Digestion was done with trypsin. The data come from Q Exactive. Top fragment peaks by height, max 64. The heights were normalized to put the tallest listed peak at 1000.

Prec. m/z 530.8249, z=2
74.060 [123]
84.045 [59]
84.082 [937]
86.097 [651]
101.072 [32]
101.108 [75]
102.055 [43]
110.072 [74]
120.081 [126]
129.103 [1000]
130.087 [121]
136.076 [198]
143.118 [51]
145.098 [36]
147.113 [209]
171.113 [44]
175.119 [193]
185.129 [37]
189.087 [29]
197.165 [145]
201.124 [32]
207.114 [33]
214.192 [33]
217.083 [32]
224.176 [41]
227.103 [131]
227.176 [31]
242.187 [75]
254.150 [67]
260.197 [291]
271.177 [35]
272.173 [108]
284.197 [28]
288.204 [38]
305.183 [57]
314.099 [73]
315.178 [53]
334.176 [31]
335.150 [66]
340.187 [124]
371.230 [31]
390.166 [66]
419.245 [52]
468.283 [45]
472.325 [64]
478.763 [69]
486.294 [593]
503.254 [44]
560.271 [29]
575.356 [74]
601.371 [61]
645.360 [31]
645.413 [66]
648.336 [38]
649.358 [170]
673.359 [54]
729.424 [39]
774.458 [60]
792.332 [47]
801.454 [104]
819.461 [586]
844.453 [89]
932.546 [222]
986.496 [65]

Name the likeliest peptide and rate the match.
- KIGIYPELK: high

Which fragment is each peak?
147.113 (y1); 260.197 (y2); 486.294 (y4); 649.358 (y5); 819.461 (y7); 932.546 (y8); 242.187 (b2); 575.356 (b5); 801.454 (b7); 129.103 (y1-H2O); 130.087 (y1-NH3); 371.230 (y3-H2O); 468.283 (y4-H2O); 224.176 (b2-H2O); 101.108 (a1); 214.192 (a2); 143.118 (IG-CO internal); 171.113 (IG internal); 227.103 (PE internal); 284.197 (IGI internal); 334.176 (GIY internal); 340.187 (PEL internal); 390.166 (YPE internal); 503.254 (IYPE internal); 84.045 (immonium E-H2O); 84.082 (immonium K-NH3); 86.097 (immonium L/I); 102.055 (immonium E); 136.076 (immonium Y)

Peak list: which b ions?
b2, b5 and b7.

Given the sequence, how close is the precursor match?
Using the theoretical m/z of 530.8237, one obtains an error of +2.3 ppm.